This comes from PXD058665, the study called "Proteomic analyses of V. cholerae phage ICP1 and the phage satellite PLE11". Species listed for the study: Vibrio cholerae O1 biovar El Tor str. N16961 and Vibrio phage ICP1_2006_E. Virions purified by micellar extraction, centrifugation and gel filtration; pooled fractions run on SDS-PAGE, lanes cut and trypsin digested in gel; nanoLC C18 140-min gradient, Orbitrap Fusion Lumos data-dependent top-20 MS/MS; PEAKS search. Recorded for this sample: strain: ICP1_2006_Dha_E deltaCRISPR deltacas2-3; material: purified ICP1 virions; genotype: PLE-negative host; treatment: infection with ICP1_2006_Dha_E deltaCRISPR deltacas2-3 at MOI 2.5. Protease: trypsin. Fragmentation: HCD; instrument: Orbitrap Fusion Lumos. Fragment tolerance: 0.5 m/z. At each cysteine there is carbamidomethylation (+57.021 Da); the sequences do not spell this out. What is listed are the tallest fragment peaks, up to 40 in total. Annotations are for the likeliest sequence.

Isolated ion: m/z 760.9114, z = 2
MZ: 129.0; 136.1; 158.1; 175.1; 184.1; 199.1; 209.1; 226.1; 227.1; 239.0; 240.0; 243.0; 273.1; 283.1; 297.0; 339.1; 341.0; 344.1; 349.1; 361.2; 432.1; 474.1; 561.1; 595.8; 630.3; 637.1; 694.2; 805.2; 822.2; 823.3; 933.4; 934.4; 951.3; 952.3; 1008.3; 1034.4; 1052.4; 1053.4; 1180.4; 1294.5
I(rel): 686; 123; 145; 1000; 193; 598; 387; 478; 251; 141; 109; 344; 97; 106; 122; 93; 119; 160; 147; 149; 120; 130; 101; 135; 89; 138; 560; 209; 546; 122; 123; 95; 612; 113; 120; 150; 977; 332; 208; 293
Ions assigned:
* 136.1 = immonium Y
* 175.1 = y1
* 199.1 = a2
* 209.1 = b2-18
* 341.0 = b3
* 344.1 = y3-17
* 361.2 = y3
* 474.1 = y4
* 637.1 = y5
* 694.2 = y6
* 805.2 = y7-17
* 822.2 = y7
* 823.3 = y7 isotope
* 933.4 = y8-18
* 951.3 = y8
* 952.3 = y8 isotope
* 1034.4 = y9-18
* 1052.4 = y9
* 1053.4 = y9 isotope
* 1180.4 = y10
* 1294.5 = y11
Interpretation: LLNKTEQGYIADR
Confidence: 0.99
Mods: none
Molecular formula: C66H109N19O22
Bonds covered: 10 of 12
Protein: Conserved structural protein (ORF84, F1D1A6)
Order taken from the database: A11-D12